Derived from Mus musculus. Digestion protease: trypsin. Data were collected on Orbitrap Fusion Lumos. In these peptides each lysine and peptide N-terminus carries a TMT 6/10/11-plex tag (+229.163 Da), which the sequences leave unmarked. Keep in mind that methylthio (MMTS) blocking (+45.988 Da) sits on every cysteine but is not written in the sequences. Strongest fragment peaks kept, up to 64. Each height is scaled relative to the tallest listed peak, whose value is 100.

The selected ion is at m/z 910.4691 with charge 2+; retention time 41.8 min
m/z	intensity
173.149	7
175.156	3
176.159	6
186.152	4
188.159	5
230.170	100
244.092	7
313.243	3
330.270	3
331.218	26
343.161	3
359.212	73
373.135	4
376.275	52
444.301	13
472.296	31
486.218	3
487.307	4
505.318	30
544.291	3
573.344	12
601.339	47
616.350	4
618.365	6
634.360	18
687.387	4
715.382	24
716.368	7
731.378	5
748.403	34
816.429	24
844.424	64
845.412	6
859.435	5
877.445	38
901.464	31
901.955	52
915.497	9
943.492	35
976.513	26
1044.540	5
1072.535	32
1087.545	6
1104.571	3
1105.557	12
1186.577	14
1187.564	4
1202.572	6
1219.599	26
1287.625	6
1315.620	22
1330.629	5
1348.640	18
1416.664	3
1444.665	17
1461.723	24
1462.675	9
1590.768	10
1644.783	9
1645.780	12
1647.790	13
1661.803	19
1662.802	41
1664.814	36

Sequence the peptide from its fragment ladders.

The precursor ion at m/z 910.4691 carries charge 2+, so its neutral mass is 1818.924 Da.

y-ion series, C-terminus onward, starting at 19.018 (water plus a proton):
y1 376.275: +357.257 = K(+229.16)
y2 505.318: +129.043 = maybe E
y3 634.360: +129.042 = E
y4 748.403: +114.043 = N
y5 877.445: +129.042 = E
y6 976.513: +99.068 = V
y7 1105.557: +129.044 = E
y8 1219.599: +114.042 = N
y9 1348.640: +129.041 = E
y10 1461.723: +113.083 = L/I
The whole peptide (MH+) lies 358.21 above the last y ion, matching E with the terminal +229.16

Reading from the N-terminal end, the b series starts at a proton (1.007):
b1 359.212: +358.205 = E with the terminal +229.16
b2 472.296: +113.084 = L/I
b3 601.339: +129.043 = E
b4 715.382: +114.043 = N
b5 844.424: +129.042 = E
b6 943.492: +99.068 = V
b7 1072.535: +129.043 = E
b8 1186.577: +114.042 = N
b9 1315.620: +129.043 = E
b10 1444.665: +129.045 = maybe E
Final b -> MH+ less water: 357.26 = K(+229.16)

Partial sequence: ELENEVENE[129.045]K. L stands for leucine or isoleucine, which have the same mass.

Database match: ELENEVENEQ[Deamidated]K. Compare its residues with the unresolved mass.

The gap of 129.045 is Q[Deamidated], calculated 129.043.
Total: 1818.925 Da calculated, 1818.924 Da from the precursor.

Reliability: 99%
Matched peaks: 230.170 (intact tag), 359.212 (b1), 844.424 (b5), 901.955 (prec-NH3^2), 376.275 (y1), 601.339 (b3), 877.445 (y5), 943.492 (b6), 748.403 (y4), 1072.535 (b7), 472.296 (b2), 901.464 (prec-H2O^2), 505.318 (y2), 331.218 (a1), 1219.599 (y8), 976.513 (y6), 816.429 (a5), 715.382 (b4), 1461.723 (y10), 1315.620 (b9), 1348.640 (y9), 634.360 (y3), 1444.665 (b10), 1186.577 (b8), 444.301 (a2), 1105.557 (y7), 573.344 (a3), 915.497 (a6), 244.092 (int(EN)), 1202.572 (y8-NH3), 1087.545 (y7-H2O), 1287.625 (a9), 1330.629 (y9-H2O), 859.435 (y5-H2O), 1044.540 (a7), 616.350 (y3-H2O), 687.387 (a4), 373.135 (int(ENE)), 487.307 (y2-H2O), 1416.664 (a10), 343.161 (int(NEV)), 486.218 (int(LENE))